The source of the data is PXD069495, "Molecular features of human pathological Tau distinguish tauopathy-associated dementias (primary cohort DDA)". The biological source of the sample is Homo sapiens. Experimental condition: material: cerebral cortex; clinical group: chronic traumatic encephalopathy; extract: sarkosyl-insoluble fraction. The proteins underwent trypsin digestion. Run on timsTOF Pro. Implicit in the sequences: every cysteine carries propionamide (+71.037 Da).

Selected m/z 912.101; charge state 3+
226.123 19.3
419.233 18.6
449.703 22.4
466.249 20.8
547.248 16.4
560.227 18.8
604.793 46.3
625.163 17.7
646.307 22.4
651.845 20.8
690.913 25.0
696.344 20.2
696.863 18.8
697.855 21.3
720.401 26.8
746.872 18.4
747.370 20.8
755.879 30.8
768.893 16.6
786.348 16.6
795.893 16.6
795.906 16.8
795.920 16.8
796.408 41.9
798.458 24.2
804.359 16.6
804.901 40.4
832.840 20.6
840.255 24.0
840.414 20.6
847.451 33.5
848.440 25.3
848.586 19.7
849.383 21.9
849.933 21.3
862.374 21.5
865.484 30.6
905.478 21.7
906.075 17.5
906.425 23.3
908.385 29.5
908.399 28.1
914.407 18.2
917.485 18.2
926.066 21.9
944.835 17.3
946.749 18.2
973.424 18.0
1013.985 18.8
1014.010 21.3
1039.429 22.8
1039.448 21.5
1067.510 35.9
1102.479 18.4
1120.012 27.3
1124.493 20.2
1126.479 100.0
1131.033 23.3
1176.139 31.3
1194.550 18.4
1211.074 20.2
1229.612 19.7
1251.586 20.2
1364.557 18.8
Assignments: no ion series assigned
ID: no confident match